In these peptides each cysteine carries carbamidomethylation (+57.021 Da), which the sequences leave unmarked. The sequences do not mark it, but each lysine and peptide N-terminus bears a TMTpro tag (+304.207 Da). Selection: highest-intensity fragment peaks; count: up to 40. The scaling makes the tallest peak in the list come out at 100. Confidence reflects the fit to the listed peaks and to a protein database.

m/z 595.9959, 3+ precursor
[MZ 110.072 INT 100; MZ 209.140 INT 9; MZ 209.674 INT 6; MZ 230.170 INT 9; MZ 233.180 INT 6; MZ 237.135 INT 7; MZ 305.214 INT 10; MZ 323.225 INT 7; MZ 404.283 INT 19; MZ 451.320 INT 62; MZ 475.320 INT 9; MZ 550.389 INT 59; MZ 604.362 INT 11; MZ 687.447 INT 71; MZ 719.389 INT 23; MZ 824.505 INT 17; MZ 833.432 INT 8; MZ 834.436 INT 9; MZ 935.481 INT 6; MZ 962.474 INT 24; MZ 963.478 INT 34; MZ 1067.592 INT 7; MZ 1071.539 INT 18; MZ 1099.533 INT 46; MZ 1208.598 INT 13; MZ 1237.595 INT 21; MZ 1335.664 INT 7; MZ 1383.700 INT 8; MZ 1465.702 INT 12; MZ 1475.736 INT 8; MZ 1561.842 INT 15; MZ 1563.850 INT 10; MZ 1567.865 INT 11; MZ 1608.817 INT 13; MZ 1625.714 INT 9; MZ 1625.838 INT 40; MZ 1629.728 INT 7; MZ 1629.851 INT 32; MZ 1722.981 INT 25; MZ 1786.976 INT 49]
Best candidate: VAEDNEHHVK
Chance of being right: 0.99
Could also be: none
Formula: C65[13C]14H126N18[15N]4O24
Mass error: -0.4 ppm
Share of listed intensity explained: 59%
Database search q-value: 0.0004
Protein: Golgi apparatus protein 1 (GLG1, A0A9F5MWM7)
Residues: 55-64
Measured neutral mass: 1784.966 Da
Fragment annotation:
immonium H	110.072
internal-HV-CO	209.140
internal-HV	237.135
intact tag	305.214
b1	404.283
y1	451.320
b2	475.320
y2	550.389
b3	604.362
y3	687.447
b4	719.389
y4	824.505
b5	833.432
b6	962.474
y6	1067.592
a7	1071.539
b7	1099.533
b9	1335.664

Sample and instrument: Species of origin: Python bivittatus. Experimental condition: material: heart ventricle tissue; mixed: pooled feeding timepoints (TMT multiplex). Digestion: trypsin. Instrument of acquisition: Q Exactive HF-X. These are deconvoluted peaks, so an ion of higher charge, the precursor included, can appear at its 1+ m/z.